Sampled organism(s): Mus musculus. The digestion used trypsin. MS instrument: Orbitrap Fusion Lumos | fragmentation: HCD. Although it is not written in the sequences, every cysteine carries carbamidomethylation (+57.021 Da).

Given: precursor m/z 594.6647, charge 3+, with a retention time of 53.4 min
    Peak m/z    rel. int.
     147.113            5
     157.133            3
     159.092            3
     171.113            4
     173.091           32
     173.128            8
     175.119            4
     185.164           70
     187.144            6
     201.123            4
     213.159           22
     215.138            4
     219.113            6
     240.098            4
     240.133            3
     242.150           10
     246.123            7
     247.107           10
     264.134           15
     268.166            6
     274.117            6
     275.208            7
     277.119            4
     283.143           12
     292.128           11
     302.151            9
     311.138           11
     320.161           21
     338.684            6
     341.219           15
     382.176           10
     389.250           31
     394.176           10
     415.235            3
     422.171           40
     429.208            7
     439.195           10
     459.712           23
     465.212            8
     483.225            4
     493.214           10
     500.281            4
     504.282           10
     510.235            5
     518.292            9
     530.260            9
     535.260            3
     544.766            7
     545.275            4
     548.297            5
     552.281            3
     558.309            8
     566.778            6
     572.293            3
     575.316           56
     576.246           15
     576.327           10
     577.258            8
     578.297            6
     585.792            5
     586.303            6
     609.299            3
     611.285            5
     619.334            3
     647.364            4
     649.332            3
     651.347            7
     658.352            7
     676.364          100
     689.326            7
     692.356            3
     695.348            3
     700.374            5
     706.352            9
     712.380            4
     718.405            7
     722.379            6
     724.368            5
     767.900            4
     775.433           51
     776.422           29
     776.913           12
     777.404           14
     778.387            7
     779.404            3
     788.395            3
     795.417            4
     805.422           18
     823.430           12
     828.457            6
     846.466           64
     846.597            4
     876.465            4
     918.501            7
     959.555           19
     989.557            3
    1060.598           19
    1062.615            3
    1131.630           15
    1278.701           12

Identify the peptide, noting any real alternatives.
VIQYFATIAVTGEK[GG]K (prob. 0.99)

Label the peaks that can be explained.
147.11 y1 | 171.11 AV internal | 173.09 AT internal | 173.13 VT-CO internal | 185.16 a2 | 187.14 TI-CO internal | 201.12 VT internal | 213.16 b2 | 215.14 TI internal | 219.11 FA internal | 242.15 IQ internal | 264.13 QY-CO internal | 283.14 YF-CO internal | 292.13 QY internal | 302.15 FAT-H2O internal | 311.14 YF internal | 320.16 FAT internal | 338.68 y5²⁺ | 341.22 b3 | 382.18 YFA internal | 389.25 y2 | 429.21 GEK[GG] internal | 439.20 QYF internal | 483.23 YFAT internal | 500.28 y3-H2O | 504.28 b4 | 510.24 QYFA internal | 518.29 y3 | 552.28 IQYF internal | 575.32 y4 | 651.35 b5 | 658.35 y5-H2O | 676.36 y5 | 712.38 y12-H2O²⁺ | 722.38 b6 | 775.43 y6 | 776.42 y13-H2O²⁺ | 776.91 y13-NH3²⁺ | 805.42 b7-H2O | 823.43 b7 | 828.46 y7-H2O | 846.47 y7 | 918.50 b8-H2O | 959.56 y8 | 989.56 b9-H2O | 1060.60 y9 | 1131.63 y10 | 1278.70 y11